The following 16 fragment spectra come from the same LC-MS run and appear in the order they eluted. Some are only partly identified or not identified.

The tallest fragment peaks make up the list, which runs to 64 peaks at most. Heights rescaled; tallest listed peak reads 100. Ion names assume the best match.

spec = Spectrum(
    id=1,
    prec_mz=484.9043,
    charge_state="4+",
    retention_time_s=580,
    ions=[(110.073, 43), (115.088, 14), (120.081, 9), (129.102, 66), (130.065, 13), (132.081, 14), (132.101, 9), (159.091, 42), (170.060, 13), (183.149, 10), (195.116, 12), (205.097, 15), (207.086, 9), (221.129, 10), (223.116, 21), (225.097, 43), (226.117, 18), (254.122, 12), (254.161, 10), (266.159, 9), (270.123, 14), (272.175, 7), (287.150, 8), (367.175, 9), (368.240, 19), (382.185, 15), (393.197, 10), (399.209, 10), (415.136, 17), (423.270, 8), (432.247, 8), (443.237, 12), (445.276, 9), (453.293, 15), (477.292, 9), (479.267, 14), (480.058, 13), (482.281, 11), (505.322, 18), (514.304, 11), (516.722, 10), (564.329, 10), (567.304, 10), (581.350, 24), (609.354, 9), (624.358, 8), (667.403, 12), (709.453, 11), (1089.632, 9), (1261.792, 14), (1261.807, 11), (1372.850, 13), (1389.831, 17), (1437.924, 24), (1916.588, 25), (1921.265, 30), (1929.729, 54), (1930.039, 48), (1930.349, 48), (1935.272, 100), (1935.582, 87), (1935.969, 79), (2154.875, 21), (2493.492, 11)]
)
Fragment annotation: none
Rank 1: none found

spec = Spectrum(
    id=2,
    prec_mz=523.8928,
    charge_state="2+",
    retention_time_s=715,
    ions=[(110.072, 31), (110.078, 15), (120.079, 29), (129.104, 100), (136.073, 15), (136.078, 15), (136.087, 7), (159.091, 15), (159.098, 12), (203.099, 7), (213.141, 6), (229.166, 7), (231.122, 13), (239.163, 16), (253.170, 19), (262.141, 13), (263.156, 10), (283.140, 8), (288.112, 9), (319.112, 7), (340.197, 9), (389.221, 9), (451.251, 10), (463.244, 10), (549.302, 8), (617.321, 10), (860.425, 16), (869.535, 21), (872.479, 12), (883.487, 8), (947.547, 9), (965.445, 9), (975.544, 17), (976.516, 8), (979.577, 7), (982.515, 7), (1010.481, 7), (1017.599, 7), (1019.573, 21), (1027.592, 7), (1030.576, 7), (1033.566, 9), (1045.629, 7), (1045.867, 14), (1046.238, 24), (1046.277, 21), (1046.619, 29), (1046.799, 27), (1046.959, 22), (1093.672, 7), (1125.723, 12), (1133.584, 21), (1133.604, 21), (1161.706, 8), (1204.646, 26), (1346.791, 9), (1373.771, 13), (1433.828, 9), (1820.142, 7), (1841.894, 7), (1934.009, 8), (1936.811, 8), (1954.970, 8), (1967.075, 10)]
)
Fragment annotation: none
Rank 1: none found

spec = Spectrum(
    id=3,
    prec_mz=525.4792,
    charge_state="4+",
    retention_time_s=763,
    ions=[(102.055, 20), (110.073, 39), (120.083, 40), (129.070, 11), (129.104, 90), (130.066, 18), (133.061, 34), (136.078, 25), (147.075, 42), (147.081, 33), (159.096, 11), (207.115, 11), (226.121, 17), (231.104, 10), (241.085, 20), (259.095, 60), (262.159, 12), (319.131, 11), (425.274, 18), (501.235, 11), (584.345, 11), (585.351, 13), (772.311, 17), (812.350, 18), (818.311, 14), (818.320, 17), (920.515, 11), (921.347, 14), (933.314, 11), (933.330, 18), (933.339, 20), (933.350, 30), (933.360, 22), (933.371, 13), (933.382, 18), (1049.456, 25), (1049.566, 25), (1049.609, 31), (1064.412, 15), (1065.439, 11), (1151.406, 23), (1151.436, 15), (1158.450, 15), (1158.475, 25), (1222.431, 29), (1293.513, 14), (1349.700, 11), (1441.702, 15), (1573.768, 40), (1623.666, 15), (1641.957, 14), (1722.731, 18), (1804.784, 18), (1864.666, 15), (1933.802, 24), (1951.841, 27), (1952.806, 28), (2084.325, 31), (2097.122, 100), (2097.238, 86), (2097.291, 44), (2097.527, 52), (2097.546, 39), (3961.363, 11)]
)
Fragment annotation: none
Rank 1: no peptide assigned

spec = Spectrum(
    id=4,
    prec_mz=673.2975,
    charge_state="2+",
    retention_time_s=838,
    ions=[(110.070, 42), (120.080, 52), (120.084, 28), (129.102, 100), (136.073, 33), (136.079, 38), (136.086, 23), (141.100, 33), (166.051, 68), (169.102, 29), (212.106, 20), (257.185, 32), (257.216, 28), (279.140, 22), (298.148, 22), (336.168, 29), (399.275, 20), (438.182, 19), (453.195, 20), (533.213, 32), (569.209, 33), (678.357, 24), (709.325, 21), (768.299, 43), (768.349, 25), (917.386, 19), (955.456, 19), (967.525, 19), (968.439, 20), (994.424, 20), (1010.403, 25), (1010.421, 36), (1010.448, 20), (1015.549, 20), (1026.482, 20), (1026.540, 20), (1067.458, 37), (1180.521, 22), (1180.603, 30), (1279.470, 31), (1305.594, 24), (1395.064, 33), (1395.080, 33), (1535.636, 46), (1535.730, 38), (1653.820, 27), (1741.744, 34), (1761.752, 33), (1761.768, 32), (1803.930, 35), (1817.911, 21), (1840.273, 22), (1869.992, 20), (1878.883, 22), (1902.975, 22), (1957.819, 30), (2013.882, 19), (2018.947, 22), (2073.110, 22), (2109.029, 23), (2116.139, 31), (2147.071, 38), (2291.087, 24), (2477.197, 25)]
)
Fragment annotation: 166.051 [y1 +M[Oxidation]], 279.140 [y2 +L], 569.209 [b5], 768.299 [b7 +AQ], 1010.448 [b9 +IE], 1067.458 [b10 +G], 1180.521 [b11 +L], 110.070 [H immonium]
Rank 1: NADHMAQIEGLM[Oxidation] (confidence 70%)

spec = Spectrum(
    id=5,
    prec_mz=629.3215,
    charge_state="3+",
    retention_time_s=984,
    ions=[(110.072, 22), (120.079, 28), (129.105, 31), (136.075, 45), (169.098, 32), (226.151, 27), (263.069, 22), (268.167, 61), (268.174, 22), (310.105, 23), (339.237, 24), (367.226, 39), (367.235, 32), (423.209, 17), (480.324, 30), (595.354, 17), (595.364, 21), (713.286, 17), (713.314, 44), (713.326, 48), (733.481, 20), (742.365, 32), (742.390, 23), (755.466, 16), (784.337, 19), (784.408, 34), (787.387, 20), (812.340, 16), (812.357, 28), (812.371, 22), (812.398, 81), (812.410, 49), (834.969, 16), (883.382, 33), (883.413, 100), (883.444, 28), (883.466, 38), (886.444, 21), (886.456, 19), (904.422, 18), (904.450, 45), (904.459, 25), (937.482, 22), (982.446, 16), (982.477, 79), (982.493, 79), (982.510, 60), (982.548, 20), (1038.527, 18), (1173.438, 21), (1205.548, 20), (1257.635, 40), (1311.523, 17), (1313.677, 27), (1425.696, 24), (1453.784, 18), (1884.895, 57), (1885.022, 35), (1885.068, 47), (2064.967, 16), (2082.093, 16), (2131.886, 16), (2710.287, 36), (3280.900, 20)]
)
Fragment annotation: none
Rank 1: none found

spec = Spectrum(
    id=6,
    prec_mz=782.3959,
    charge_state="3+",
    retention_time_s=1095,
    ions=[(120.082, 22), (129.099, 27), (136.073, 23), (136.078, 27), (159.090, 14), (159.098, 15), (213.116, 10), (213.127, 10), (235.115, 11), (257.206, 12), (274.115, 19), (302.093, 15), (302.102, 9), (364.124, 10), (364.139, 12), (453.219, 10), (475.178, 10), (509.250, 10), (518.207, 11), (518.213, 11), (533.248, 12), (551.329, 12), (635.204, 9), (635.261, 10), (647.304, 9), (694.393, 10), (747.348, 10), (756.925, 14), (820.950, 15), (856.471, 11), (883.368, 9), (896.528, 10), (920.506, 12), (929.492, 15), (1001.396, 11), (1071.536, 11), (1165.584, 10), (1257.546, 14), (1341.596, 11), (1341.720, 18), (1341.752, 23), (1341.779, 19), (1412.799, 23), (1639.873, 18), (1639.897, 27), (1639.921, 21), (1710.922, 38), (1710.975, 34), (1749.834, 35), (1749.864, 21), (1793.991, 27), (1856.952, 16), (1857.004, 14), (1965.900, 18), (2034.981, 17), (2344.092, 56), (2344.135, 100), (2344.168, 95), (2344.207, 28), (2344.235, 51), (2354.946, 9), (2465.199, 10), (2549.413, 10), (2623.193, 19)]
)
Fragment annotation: 213.127 [y2 +PP], 920.506 [y8], 1341.752 [y12], 1412.799 [y13 +A], 1639.897 [y16 +GAV], 1710.922 [y17 +A], 929.492 [y18(2+) +M[Oxidation]], 302.102 [b3 +ADD], 635.204 [b5 +WM[Oxidation]], 1793.991 [y18-CH4SO], 1071.536 [y20-NH3(2+)], 136.078 [Y immonium], 159.090 [W immonium]
Rank 1: ADDWM[Oxidation]AGAVAPPARPPRPPYPP (confidence 80%)

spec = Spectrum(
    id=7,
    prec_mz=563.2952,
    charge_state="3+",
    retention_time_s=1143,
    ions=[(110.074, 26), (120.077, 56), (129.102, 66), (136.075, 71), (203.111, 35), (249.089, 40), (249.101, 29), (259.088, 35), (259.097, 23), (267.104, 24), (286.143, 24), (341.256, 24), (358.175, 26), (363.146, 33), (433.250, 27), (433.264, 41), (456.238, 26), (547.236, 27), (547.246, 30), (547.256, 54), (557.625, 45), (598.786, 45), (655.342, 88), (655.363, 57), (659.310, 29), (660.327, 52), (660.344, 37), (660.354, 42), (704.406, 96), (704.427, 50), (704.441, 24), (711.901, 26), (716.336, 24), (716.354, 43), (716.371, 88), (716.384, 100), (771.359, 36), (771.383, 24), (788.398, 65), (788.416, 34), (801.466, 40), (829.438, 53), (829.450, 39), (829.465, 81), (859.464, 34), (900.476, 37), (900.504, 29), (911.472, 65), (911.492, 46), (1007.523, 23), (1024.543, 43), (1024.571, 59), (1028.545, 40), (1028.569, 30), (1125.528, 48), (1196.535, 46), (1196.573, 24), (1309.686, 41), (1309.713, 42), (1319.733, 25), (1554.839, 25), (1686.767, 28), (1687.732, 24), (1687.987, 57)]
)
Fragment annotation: 547.246 [y5], 660.327 [y6 +L], 788.398 [y7 +Q], 433.250 [b3 +RLY], 716.371 [b6 +PEG], 829.450 [b7 +L], 900.504 [b8 +A], 1028.545 [b9 +Q], 1554.839 [b14], 771.359 [y7-NH3], 711.901 [b13-NH3(2+)], 557.625 [prec-NH3(3+)], 136.075 [Y immonium]
Rank 1: RLYPEGLAQLARADD (confidence 90%)

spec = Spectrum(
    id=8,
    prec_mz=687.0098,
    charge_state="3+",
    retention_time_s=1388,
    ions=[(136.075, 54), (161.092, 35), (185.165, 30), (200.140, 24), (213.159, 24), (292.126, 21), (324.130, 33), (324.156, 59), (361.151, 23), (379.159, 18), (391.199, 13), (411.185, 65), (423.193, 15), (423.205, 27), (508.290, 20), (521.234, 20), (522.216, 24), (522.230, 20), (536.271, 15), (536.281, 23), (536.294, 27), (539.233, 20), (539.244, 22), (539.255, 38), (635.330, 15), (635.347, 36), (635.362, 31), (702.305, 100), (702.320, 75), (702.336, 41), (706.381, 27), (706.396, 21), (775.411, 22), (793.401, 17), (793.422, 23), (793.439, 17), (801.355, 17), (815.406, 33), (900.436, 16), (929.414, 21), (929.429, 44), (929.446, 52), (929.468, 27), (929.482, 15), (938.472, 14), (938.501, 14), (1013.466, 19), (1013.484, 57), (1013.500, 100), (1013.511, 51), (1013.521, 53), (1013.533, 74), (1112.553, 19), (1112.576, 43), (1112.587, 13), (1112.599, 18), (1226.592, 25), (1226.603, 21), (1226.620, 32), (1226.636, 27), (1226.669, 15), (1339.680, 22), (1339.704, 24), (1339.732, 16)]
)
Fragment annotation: none
Rank 1: no reliable match

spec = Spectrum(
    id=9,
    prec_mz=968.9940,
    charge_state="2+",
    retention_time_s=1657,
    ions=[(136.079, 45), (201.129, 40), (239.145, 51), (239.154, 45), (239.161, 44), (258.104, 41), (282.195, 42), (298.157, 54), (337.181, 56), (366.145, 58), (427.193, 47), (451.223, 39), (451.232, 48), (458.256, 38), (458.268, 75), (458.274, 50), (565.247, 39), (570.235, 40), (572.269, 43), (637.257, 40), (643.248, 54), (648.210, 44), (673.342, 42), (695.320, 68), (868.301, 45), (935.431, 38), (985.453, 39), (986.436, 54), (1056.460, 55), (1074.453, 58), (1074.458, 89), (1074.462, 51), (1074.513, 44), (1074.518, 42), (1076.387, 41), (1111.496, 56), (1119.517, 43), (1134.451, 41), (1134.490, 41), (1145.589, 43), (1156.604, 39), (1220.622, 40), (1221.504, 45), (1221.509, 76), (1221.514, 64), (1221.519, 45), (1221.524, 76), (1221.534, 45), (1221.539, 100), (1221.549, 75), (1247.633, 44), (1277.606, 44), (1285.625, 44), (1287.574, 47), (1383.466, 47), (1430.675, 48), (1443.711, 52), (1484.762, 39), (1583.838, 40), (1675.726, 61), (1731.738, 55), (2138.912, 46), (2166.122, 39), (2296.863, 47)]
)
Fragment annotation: none
Rank 1: no peptide assigned

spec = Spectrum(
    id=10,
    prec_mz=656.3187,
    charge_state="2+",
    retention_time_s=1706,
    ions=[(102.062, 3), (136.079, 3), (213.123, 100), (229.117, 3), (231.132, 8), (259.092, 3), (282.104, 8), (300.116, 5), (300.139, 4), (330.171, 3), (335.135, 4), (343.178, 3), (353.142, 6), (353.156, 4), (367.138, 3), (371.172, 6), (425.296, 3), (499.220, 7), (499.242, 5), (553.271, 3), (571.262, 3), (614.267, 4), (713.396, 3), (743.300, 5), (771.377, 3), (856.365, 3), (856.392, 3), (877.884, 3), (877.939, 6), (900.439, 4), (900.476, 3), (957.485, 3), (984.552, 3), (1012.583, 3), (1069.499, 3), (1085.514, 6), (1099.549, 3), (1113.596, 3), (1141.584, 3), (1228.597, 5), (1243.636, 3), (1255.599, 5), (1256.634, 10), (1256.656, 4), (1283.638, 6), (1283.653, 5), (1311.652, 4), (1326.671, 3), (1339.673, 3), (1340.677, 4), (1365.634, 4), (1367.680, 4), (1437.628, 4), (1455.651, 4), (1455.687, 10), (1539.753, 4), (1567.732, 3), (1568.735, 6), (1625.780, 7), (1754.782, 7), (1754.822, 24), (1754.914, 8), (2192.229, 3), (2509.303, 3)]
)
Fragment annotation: none
Rank 1: none found

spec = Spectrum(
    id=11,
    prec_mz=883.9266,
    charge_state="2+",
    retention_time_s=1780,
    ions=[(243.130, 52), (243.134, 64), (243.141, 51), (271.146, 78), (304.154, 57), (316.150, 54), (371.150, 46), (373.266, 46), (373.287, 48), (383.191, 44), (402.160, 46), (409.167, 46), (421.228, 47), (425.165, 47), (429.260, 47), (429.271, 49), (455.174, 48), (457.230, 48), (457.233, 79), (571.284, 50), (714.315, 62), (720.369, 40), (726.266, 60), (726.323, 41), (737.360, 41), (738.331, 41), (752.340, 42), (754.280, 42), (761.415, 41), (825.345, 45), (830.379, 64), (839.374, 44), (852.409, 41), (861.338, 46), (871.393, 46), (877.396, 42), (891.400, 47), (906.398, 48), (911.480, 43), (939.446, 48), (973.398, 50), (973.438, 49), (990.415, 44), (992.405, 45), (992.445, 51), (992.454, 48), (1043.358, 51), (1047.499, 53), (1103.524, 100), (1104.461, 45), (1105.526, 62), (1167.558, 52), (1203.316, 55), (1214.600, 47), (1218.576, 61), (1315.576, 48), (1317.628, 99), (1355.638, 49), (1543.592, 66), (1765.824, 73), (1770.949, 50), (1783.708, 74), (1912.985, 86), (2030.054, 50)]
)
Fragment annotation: none
Rank 1: unidentified

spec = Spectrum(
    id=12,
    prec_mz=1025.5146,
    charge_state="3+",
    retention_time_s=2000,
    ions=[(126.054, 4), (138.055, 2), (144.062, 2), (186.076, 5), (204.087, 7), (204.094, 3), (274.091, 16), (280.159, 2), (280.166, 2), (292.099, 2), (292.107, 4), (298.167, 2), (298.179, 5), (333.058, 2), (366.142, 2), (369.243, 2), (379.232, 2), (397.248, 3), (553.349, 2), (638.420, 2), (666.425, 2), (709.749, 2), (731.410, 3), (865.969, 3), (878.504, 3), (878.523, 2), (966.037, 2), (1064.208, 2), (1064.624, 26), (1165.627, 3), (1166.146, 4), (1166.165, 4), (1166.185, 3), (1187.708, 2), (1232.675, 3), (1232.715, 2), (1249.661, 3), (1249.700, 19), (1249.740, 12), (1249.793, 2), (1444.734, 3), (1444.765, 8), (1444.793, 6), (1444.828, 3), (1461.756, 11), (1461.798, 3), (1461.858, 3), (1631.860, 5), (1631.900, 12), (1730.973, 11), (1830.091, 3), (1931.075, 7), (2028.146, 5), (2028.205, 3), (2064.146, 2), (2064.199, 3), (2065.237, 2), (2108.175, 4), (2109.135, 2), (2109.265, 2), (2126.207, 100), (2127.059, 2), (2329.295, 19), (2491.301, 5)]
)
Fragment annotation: none
Rank 1: none found

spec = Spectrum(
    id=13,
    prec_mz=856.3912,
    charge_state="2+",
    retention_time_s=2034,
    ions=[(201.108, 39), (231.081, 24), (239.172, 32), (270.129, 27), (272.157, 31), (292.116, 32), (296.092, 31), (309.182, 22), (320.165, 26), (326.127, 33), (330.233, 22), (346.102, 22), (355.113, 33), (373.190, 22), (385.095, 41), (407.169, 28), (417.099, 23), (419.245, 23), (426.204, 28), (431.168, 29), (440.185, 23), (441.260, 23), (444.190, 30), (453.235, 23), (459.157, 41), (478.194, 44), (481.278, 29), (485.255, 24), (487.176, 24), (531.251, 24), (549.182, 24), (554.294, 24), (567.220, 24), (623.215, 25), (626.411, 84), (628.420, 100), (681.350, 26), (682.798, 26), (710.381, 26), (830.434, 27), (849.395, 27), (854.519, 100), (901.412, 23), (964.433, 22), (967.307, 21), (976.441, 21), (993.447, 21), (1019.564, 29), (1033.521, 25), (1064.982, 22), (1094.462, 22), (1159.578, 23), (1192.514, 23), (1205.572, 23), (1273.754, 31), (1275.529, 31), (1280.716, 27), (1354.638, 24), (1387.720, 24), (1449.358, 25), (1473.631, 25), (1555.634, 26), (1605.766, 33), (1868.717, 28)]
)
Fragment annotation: none
Rank 1: no confident match

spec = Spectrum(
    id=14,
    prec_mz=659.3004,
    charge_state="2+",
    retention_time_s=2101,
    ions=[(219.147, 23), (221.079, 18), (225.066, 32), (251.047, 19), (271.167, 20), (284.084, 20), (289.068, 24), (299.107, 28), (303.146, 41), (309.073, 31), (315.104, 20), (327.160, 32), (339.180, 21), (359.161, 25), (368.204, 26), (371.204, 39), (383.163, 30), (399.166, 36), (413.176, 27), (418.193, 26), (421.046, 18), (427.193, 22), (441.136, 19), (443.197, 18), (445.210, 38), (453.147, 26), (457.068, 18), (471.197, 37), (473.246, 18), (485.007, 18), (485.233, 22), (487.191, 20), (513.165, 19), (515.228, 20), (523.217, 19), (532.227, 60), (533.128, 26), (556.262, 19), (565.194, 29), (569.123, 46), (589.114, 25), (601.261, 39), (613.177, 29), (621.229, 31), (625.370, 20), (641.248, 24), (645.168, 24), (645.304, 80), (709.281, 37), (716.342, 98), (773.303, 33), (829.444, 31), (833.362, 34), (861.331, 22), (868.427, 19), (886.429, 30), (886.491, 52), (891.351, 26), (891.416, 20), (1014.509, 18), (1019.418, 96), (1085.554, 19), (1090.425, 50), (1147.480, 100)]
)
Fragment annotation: none
Rank 1: not identified

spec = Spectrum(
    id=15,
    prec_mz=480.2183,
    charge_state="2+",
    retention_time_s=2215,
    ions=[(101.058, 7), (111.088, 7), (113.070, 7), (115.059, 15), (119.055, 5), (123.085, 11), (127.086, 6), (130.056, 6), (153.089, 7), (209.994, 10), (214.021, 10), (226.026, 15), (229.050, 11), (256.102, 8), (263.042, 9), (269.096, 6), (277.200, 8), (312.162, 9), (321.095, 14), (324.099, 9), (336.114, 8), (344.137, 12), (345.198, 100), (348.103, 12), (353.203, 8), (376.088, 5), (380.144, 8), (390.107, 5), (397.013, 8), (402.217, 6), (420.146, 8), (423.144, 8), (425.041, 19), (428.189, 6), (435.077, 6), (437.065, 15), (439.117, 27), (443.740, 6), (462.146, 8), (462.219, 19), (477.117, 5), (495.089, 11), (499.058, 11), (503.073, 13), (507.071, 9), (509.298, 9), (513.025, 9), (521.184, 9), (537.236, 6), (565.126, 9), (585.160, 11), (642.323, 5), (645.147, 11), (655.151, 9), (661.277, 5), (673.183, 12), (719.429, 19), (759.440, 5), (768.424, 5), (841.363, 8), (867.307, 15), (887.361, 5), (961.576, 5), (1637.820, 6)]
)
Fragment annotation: none
Rank 1: none found

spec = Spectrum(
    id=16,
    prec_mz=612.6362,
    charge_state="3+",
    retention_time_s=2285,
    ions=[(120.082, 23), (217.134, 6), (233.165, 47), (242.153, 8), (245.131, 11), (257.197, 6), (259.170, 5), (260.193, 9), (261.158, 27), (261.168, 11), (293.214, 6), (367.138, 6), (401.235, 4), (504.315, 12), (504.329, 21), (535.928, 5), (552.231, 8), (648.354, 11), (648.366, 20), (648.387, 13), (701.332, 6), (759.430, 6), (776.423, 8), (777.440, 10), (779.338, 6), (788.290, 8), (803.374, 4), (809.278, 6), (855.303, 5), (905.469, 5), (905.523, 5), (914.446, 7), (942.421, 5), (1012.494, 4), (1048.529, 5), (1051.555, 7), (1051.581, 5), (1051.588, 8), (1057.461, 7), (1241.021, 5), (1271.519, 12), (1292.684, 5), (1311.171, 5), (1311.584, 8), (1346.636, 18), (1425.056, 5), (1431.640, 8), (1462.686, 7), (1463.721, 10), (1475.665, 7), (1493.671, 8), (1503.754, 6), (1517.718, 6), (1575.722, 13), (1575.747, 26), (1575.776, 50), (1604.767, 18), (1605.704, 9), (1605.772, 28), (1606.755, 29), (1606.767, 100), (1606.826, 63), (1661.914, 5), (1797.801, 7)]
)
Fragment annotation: none
Rank 1: no reliable match

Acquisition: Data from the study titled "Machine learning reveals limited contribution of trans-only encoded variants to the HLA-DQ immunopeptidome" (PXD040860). The specimen is from Homo sapiens. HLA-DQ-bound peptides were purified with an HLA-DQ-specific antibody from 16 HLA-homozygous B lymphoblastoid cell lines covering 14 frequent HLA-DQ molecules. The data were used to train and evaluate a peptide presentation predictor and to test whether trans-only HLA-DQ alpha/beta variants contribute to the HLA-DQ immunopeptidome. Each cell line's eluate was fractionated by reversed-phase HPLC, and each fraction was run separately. Conditions of this sample: run type: fraction series; strain: IHW09090; material: HLA-homozygous B lymphoblastoid cells; medium: RPMI with 15% fetal bovine serum and sodium pyruvate; extract: HLA-DQ-bound peptides (SPVL3 antibody affinity eluate); fraction: RP-HPLC fraction 22. Measurement was carried out with no protease digestion. The spectra were recorded on TripleTOF 5600.